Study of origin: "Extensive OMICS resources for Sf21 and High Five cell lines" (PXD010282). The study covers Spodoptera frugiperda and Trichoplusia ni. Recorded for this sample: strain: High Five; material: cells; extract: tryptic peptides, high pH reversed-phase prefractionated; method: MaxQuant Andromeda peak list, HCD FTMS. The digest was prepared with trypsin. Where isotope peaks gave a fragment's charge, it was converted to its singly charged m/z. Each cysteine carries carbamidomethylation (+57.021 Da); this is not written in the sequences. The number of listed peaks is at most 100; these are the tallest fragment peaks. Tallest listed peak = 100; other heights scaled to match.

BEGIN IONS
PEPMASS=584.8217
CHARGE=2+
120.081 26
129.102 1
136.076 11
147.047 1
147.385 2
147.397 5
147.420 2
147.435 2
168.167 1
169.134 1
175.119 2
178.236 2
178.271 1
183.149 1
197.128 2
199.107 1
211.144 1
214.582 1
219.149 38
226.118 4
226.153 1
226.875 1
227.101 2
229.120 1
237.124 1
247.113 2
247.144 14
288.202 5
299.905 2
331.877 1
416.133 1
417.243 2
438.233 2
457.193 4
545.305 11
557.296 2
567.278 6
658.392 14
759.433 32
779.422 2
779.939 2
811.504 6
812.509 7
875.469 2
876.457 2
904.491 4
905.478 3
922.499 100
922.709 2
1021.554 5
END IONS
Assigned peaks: 120.081 is imm(F), 136.076 is imm(Y), 175.119 is y1, 219.149 is a2, 247.144 is b2, 288.202 is y2, 417.243 is y3, 545.305 is y4, 658.392 is y5, 759.433 is y6, 904.491 is y7-18, 905.478 is y7-17, 922.499 is y7, 1021.554 is y8
Proposed peptide: FVYTLQELR (99%)
Mods: none | Molecular formula: C55H85N13O15 | Calculated monoisotopic mass: 1167.6288 Da | Precursor error: +0.0 ppm | Matched intensity: 78% | Observed mass: 1167.629 Da